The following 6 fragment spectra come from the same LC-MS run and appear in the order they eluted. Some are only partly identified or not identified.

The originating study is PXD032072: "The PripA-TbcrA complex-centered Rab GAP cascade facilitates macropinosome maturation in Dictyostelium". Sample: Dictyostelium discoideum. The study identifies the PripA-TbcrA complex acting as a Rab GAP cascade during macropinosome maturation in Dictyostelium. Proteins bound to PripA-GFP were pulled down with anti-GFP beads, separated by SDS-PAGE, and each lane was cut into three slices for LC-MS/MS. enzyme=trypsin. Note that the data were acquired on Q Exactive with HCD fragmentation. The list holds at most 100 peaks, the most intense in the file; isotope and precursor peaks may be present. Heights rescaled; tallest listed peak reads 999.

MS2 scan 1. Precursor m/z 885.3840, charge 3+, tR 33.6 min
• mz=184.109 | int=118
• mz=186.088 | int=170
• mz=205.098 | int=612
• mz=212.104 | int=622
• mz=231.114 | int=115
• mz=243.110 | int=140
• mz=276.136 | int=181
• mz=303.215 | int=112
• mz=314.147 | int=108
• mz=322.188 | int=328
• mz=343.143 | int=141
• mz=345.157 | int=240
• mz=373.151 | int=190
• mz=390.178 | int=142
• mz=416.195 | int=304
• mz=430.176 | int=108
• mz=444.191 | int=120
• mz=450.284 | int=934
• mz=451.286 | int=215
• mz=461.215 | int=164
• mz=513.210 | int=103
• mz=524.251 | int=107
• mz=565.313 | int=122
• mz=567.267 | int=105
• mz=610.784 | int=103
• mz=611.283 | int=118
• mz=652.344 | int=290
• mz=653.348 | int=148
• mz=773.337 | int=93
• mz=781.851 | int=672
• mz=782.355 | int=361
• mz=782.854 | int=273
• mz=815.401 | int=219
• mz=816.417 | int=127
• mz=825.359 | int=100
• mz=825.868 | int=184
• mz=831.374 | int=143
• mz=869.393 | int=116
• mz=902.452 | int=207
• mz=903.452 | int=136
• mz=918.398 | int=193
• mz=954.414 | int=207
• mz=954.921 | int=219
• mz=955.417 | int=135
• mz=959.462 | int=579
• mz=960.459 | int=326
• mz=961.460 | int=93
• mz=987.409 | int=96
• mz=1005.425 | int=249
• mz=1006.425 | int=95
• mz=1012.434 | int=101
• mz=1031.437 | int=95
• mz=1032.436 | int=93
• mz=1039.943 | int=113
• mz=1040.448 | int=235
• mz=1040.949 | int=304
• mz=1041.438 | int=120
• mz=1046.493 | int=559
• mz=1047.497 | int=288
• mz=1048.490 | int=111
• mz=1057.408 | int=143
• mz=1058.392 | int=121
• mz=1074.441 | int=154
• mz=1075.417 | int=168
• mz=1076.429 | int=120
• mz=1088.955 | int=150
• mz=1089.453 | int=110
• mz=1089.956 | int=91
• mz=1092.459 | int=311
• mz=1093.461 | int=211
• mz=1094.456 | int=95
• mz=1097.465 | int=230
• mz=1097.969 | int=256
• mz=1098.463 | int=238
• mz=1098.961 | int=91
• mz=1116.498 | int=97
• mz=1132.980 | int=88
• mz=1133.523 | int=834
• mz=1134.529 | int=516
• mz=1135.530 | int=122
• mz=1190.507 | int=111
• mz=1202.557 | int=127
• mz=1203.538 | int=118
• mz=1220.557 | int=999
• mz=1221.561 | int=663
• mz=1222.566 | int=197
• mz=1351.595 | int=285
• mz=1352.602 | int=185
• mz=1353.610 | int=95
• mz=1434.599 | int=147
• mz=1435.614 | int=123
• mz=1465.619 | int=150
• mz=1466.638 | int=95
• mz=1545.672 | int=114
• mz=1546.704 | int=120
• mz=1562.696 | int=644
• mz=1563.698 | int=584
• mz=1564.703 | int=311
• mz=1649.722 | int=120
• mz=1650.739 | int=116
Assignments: 303.22 y2, 450.28 y3, 565.31 y4, 652.34 y5, 815.40 y6, 959.46 y8, 1046.49 y9, 1133.52 y10, 567.27 y10 2+, 1220.56 y11, 610.78 y11 2+, 1351.60 y12, 1562.70 y14, 781.85 y14 2+, 1649.72 y15, 825.36 y15 2+, 954.41 y18 2+, 1040.45 y20 2+, 1097.47 y21 2+, 1132.98 y22 2+, 205.10 b2, 276.14 b3, 390.18 b4, 461.22 b5, 1116.50 y10-NH3, 1202.56 y11-H2O, 1203.54 y11-NH3, 1545.67 y14-NH3, 773.34 y14-NH3 2+, 1031.44 y20-H2O 2+, 1088.96 y21-NH3 2+, 373.15 b4-NH3, 444.19 b5-NH3, 1074.44 b12-H2O, 1075.42 b12-NH3, 184.11 internal PN-CO, 186.09 internal AN, 212.10 internal PN, 243.11 internal GAN, 314.15 internal GANA, 343.14 internal PNM, 430.18 internal SPNM, 451.29 y3 13C, 611.28 y11 2+ 13C, 653.35 y5 13C, 782.36 y14 2+ 13C, 782.85 y14 2+ 13C2, 825.87 y15 2+ 13C, 954.92 y18 2+ 13C, 955.42 y18 2+ 13C2, 960.46 y8 13C, 961.46 y8 13C2, 1040.95 y20 2+ 13C, 1047.50 y9 13C, 1076.43 b12-NH3 13C, 1089.45 y21-NH3 2+ 13C, 1089.96 y21-NH3 2+ 13C2, 1097.97 y21 2+ 13C, 1098.46 y21 2+ 13C2, 1098.96 y21 2+ 13C3, 1134.53 y10 13C, 1135.53 y10 13C2, 1221.56 y11 13C, 1222.57 y11 13C2, 1352.60 y12 13C, 1353.61 y12 13C2, 1563.70 y14 13C, 1564.70 y14 13C2
Match: FGANANGN[+0.9840]GNSSPNMSSSGSYSDFRK - 50% or FGANAN[+0.9840]GNGNSSPNMSSSGSYSDFRK - 45%

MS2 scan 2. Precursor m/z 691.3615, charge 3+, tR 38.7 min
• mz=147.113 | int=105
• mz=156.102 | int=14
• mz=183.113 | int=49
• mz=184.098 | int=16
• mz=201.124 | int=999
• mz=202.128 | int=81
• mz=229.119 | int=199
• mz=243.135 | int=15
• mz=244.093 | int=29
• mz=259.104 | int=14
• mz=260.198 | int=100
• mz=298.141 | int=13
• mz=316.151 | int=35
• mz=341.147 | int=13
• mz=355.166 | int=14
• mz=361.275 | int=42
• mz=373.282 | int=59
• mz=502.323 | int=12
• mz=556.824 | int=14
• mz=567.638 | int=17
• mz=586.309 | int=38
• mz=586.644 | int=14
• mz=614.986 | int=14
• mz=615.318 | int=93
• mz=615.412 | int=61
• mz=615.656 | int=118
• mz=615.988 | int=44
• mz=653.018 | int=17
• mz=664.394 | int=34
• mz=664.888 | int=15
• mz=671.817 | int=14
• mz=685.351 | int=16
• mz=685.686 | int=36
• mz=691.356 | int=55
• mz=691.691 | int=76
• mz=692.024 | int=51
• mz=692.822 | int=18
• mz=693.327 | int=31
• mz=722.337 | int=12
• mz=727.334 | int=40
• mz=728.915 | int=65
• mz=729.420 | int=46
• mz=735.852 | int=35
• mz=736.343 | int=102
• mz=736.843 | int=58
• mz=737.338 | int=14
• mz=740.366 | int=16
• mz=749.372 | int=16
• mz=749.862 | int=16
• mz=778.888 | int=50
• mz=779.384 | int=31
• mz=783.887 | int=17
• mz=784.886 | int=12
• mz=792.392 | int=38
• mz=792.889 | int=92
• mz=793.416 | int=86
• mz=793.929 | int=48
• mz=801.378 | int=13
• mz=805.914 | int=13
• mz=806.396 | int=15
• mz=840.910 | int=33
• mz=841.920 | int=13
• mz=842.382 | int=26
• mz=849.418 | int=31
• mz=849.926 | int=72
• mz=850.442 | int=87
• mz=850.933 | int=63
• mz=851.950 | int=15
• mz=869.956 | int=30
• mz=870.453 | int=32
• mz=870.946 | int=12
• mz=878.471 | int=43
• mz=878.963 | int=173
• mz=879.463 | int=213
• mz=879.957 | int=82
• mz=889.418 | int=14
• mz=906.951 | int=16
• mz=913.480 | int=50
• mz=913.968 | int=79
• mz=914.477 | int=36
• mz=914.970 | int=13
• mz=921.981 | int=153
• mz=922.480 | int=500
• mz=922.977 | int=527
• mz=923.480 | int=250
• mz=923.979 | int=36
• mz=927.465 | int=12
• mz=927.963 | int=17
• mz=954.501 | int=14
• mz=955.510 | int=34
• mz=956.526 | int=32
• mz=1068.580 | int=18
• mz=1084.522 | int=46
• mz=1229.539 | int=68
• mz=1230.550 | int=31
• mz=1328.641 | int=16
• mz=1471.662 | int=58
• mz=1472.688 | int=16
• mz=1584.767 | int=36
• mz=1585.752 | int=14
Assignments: 147.11 y1, 260.20 y2, 373.28 y3, 502.32 y4, 615.41 y5, 956.53 y8, 556.82 y9 2+, 664.39 y11 2+, 728.92 y12 2+, 793.42 y13 2+, 850.44 y14 2+, 878.96 y15 2+, 586.31 y15 3+, 922.48 y16 2+, 615.32 y16 3+, 653.02 y17 3+, 229.12 b2, 316.15 b3, 671.82 b12 2+, 906.95 b16 2+, 869.96 y15-H2O 2+, 913.48 y16-H2O 2+, 913.97 y16-NH3 2+, 298.14 b3-H2O, 355.17 b4-H2O, 201.12 a2, 685.35 parent-H2O 3+, 685.69 parent-NH3 3+, 691.36 parent 3+, 243.14 internal LE, 244.09 internal NE, 259.10 internal SGN, 202.13 a2 13C, 586.64 y15 3+ 13C, 615.66 y16 3+ 13C, 615.99 y16 3+ 13C2, 691.69 parent 3+ 13C, 692.02 parent 3+ 13C2, 729.42 y12 2+ 13C, 870.45 y15-H2O 2+ 13C, 879.46 y15 2+ 13C, 914.48 y16-NH3 2+ 13C, 922.98 y16 2+ 13C, 923.48 y16 2+ 13C2, 923.98 y16 2+ 13C3
Match: DLSGNEESKRPEN[+0.9840]LEILK - 98%
Matched intensity: 72%
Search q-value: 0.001

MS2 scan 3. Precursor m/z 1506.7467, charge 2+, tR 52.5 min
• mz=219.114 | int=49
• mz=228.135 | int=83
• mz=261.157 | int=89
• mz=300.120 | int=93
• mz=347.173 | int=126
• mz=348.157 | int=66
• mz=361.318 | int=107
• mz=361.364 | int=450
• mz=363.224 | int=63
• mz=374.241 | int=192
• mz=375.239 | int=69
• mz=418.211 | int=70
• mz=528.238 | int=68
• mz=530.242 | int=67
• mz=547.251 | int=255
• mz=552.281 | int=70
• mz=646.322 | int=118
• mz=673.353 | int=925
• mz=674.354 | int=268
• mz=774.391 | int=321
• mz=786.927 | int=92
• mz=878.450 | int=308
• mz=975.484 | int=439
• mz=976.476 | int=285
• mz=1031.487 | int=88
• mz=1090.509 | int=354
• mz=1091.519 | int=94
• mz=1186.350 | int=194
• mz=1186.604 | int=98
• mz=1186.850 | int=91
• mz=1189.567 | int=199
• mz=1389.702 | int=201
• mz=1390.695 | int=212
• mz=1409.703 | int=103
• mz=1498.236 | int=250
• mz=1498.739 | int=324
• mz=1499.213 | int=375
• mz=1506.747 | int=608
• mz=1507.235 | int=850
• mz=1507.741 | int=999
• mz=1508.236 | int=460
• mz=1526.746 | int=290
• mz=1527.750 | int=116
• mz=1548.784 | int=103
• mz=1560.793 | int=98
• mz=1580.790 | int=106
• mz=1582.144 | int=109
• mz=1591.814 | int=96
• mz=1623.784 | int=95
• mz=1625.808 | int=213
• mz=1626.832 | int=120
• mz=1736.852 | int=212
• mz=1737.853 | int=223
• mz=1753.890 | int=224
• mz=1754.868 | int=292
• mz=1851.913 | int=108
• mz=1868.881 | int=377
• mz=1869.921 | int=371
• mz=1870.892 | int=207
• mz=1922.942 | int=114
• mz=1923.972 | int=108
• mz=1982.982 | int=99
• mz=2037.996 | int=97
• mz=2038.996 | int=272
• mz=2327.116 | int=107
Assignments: 261.16 y2, 374.24 y3, 673.35 y6, 975.48 y9, 1090.51 y10, 1189.57 y11, 1389.70 y13, 1526.75 y14, 1625.81 y15, 1753.89 y16, 1868.88 y17, 347.17 b3, 418.21 b4, 547.25 b5, 646.32 b6, 774.39 b7, 1031.49 b9, 1623.78 b14, 1922.94 b17, 2038.00 b18, 1736.85 y16-NH3, 1851.91 y17-NH3, 1498.24 parent-NH3 2+, 1506.75 parent 2+, 219.11 internal FA, 228.14 internal VQ, 300.12 internal PSD, 348.16 internal FAE, 674.35 y6 13C, 1091.52 y10 13C, 1390.70 y13 13C, 1498.74 parent-NH3 2+ 13C, 1527.75 y14 13C, 1737.85 y16-NH3 13C
Match: AQFAEVQEQLN[+0.9840]QVHSLVDSNTPSDLNK - 85% or AQFAEVQEQLNQ[+0.9840]VHSLVDSNTPSDLNK - 10%
Matched intensity: 52%

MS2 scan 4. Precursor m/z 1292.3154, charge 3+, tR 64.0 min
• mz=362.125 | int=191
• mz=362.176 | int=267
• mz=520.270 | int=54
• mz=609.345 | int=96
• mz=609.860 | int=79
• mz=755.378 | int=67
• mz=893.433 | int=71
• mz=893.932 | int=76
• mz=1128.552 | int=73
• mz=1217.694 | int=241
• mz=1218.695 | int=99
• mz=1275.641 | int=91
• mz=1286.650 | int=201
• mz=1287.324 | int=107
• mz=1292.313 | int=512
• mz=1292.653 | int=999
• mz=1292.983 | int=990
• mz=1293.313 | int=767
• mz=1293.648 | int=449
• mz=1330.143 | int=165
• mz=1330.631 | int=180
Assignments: 520.27 y5, 1217.69 y11, 609.35 y11 2+, 1128.55 b10, 1275.64 b11, 755.38 b13 2+, 893.43 b15 2+, 1286.65 parent-NH3 3+, 1292.31 parent 3+, 893.93 b15 2+ 13C, 1218.70 y11 13C, 1292.65 parent 3+ 13C, 1292.98 parent 3+ 13C2, 1293.31 parent 3+ 13C3
Match: ELESSRPVETFPHEFLWTEEVN[+0.9840]SRDLLIASQSK - 60%

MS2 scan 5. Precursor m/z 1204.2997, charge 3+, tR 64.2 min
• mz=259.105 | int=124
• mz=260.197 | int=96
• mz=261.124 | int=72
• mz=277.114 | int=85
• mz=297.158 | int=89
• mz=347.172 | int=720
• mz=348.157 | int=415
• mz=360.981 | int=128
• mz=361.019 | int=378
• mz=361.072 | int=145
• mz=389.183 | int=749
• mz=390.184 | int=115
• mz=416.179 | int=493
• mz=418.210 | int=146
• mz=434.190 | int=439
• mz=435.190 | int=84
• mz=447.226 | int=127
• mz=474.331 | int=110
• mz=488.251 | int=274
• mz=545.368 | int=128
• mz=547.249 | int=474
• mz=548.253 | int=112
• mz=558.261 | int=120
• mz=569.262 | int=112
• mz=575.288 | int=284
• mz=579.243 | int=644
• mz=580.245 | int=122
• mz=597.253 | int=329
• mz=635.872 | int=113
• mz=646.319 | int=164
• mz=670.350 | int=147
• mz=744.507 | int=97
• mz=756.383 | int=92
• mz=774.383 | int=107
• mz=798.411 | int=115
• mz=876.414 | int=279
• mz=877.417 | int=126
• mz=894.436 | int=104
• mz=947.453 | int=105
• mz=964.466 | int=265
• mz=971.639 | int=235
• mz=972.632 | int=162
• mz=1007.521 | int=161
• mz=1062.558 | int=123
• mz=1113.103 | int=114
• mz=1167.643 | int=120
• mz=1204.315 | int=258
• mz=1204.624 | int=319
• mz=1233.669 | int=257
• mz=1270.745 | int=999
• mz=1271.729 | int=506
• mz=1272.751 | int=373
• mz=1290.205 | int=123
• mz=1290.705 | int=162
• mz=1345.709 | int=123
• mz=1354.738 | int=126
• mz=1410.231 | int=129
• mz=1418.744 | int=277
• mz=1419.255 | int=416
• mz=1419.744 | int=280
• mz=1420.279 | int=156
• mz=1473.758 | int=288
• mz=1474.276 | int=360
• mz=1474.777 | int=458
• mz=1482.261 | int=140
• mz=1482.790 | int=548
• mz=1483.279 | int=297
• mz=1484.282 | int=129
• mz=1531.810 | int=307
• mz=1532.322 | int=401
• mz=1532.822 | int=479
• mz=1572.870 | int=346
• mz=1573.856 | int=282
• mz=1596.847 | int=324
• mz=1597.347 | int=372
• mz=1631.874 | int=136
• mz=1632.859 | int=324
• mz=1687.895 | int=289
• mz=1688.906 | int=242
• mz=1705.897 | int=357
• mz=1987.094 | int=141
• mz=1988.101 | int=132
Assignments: 260.20 y2, 474.33 y4, 545.37 y5, 744.51 y7, 971.64 y9, 1270.75 y12, 635.87 y12 2+, 1572.87 y15, 1687.90 y16, 1987.09 y19, 1062.56 y20 2+, 1233.67 y23 2+, 1290.21 y24 2+, 1418.74 y26 2+, 1482.79 y27 2+, 1596.85 y29 2+, 1705.90 y31 2+, 347.17 b3, 418.21 b4, 547.25 b5, 646.32 b6, 774.38 b7, 1354.74 y13-NH3, 1167.64 y22-NH3 2+, 1345.71 y25-NH3 2+, 1410.23 y26-NH3 2+, 1473.76 y27-H2O 2+, 756.38 b7-H2O, 348.16 internal FAE, 416.18 internal VDSN, 447.23 internal FAEV, 548.25 b5 13C, 1290.71 y24 2+ 13C, 1419.26 y26 2+ 13C, 1419.74 y26 2+ 13C2, 1483.28 y27 2+ 13C, 1597.35 y29 2+ 13C, 1688.91 y16 13C, 1988.10 y19 13C
Match: AQFAEVQEQLN[+0.9840]QVHSLVDSNTPSDLNKAATILK as its M+1 isotope - 65% or AQFAEVQEQLNQ[+0.9840]VHSLVDSNTPSDLNKAATILK as its M+1 isotope - 20%

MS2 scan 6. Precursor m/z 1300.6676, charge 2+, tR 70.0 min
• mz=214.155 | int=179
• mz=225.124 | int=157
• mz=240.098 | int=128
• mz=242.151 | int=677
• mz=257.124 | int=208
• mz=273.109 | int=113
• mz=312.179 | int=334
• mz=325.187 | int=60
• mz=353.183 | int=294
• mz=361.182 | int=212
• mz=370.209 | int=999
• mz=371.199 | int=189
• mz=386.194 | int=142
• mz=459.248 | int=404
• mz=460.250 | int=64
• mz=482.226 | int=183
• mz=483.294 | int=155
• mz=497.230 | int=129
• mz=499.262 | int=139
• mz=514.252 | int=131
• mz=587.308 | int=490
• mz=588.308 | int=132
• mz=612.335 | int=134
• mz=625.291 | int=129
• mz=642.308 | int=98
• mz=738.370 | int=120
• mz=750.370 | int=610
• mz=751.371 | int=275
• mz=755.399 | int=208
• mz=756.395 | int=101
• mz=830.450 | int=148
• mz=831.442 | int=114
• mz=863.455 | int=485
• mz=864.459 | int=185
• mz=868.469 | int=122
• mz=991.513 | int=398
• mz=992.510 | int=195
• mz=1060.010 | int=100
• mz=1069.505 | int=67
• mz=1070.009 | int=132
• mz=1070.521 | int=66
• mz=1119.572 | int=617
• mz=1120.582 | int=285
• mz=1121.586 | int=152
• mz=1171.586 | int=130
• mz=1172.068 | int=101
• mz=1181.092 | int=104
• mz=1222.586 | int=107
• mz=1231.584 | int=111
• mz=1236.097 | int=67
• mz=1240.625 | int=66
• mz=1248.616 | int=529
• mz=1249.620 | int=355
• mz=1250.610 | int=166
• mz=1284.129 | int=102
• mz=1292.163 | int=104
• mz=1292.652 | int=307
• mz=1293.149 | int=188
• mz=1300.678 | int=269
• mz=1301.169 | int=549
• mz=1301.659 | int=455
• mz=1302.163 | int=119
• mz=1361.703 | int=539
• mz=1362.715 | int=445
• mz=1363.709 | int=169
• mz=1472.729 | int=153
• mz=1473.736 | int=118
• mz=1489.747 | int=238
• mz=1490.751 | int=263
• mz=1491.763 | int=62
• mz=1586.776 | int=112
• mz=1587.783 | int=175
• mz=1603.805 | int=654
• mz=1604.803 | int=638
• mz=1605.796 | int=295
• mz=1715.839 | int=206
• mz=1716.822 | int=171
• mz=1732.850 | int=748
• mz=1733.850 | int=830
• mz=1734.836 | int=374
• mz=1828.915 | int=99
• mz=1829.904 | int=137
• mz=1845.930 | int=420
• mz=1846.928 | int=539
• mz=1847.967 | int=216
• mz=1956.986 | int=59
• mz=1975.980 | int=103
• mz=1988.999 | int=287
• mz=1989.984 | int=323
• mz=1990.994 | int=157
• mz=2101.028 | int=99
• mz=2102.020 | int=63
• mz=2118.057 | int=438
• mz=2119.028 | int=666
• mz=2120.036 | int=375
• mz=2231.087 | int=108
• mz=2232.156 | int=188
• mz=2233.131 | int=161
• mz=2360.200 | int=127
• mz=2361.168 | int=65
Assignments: 312.18 y2, 459.25 y3, 587.31 y4, 750.37 y5, 863.46 y6, 991.51 y7, 1119.57 y8, 1248.62 y9, 1361.70 y10, 1489.75 y11, 1603.81 y12, 1732.85 y13, 1845.93 y14, 1989.00 y15, 242.15 b2, 370.21 b3, 483.29 b4, 612.34 b5, 755.40 b6, 1231.58 y9-NH3, 1472.73 y11-NH3, 1586.78 y12-NH3, 1828.92 y14-NH3, 1171.59 y18-NH3 2+, 225.12 b2-NH3, 353.18 b3-NH3, 738.37 b6-NH3, 1222.59 b10-NH3, 214.16 a2, 1292.16 parent-NH3 2+, 257.12 internal QQ, 273.11 internal EE[+14.0157], 386.19 internal IEE[+14.0157], 514.25 internal QIEE[+14.0157], 460.25 y3 13C, 588.31 y4 13C, 751.37 y5 13C, 756.40 b6 13C, 864.46 y6 13C, 992.51 y7 13C, 1120.58 y8 13C, 1121.59 y8 13C2, 1249.62 y9 13C, 1362.72 y10 13C, 1363.71 y10 13C2, 1473.74 y11-NH3 13C, 1490.75 y11 13C, 1491.76 y11 13C2, 1587.78 y12-NH3 13C, 1604.80 y12 13C, 1605.80 y12 13C2, 1733.85 y13 13C, 1829.90 y14-NH3 13C, 1846.93 y14 13C
Match: IQQIEE[+14.0157]LENQLEQQLYQFHR - 90%
Matched intensity: 66%
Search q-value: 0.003